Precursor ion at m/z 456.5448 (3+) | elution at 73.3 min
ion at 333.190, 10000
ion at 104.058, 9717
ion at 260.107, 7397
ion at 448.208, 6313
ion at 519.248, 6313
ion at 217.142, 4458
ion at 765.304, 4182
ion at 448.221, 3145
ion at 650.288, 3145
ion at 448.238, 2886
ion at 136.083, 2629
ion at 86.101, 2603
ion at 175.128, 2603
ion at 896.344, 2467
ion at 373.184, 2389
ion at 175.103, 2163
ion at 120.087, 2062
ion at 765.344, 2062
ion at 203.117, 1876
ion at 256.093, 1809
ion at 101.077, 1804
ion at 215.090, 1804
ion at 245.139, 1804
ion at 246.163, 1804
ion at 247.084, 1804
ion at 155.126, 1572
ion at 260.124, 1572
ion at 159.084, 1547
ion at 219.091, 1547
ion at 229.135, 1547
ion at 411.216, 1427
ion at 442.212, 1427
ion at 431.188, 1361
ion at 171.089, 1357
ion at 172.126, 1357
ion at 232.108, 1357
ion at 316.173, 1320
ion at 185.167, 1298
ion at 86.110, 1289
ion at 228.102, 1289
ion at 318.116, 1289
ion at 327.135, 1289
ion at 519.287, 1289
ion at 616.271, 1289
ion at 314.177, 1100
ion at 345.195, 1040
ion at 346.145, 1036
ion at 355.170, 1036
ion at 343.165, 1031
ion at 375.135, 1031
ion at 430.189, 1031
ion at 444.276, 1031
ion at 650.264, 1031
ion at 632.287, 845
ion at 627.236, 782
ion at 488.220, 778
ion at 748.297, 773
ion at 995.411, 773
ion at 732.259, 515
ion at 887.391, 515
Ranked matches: {"GAMIVMDMADSAR": "99%"}
Formula: C54H94N16O19S3 | Precursor mass error: +6.0 ppm | Bonds covered: 9 of 12 | Observed mass: 1366.613 Da | Residues whose order the peaks leave open: G1-M3, A12-R13
Identified fragments: 246.163 = y2, 333.190 = y3, 448.221 = y4, 519.248 = y5, 260.124 = y5++, 650.288 = y6, 765.304 = y7, 896.344 = y8, 995.411 = y9, 260.107 = b3, 373.184 = b4, 229.135 = y2-NH3, 316.173 = y3-NH3, 430.189 = y4-H2O, 431.188 = y4-NH3, 632.287 = y6-H2O, 748.297 = y7-NH3, 355.170 = b4-H2O, 232.108 = a3, 345.195 = a4, 346.145 = internal-VMD

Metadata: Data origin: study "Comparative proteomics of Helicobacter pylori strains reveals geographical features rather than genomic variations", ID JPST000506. The enzyme used for digestion was trypsin.